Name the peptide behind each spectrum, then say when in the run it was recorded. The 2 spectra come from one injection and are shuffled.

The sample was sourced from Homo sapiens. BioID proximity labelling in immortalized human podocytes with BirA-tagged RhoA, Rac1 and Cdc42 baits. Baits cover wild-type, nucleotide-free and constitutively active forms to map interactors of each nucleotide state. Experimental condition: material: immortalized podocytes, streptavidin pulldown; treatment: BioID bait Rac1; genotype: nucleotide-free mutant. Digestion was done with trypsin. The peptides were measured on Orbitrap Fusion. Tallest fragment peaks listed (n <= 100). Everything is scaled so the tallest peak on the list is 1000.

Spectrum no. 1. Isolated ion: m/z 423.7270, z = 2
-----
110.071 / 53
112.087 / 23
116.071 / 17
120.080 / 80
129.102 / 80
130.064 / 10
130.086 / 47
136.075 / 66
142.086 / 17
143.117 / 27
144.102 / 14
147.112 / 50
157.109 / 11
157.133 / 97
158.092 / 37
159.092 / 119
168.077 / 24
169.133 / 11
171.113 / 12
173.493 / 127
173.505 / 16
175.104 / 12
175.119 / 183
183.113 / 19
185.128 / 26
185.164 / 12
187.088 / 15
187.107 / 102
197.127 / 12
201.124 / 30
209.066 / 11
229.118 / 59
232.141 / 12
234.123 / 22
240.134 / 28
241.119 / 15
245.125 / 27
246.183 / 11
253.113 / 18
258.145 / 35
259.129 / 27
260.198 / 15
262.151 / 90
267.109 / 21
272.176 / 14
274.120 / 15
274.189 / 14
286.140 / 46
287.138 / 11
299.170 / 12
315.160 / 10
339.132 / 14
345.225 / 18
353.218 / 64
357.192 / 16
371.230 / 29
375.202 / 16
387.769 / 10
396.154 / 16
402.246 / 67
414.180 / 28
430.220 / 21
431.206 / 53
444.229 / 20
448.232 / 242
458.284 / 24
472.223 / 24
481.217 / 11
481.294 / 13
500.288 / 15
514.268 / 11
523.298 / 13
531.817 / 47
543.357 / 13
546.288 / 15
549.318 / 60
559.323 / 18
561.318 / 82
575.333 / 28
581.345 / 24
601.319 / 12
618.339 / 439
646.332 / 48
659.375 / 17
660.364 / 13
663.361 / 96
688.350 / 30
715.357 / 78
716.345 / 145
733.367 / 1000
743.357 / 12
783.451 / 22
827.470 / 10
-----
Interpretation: LS(+27.99)GLWSR
Posterior probability: 0.90
What each peak is:
ion	m/z
immonium R-17	112.09
internal GL-28	143.12
y1-18	157.11
y1-17	158.09
immonium W	159.09
internal GL	171.11
y1	175.12
a2	201.12
b2	229.12
y2-17	245.13
a3	258.15
y2	262.15
internal WS	274.12
b3	286.14
internal GLW	357.19
y3-18	430.22
y3-17	431.21
internal GLWS	444.23
y3	448.23
internal S(+27.99)GLW	472.22
y4	561.32
y5-17	601.32
y5	618.34
y6-18	715.36
y6-17	716.35
y6	733.37
Recorded at 82.2 min

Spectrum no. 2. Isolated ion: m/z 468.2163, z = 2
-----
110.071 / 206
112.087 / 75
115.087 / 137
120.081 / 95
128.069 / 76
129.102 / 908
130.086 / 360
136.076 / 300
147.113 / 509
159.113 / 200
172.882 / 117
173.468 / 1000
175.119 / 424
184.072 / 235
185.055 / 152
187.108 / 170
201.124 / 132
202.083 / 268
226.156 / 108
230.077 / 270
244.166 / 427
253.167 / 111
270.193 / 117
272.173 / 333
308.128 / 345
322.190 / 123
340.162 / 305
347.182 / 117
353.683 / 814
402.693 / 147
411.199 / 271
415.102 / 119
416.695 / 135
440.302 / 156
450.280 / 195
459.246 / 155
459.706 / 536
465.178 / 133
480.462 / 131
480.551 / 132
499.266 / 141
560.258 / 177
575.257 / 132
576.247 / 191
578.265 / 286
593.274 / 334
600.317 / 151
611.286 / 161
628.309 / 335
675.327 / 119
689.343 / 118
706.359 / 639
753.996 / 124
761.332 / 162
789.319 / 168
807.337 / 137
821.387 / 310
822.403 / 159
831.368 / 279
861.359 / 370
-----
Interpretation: NDIREC(+58.01)K
Posterior probability: 0.99
What each peak is:
ion	m/z
immonium R-17	112.09
y1-18	129.10
y1-17	130.09
y1	147.11
a2	202.08
b2	230.08
y2	308.13
y5^2+	353.68
y6^2+	411.20
precursor-17^2+	459.71
b4	499.27
y4-18	575.26
y4-17	576.25
y4	593.27
a5	600.32
b5-17	611.29
b5	628.31
y5	706.36
a6	761.33
b6	789.32
y6	821.39
Recorded at 32.4 min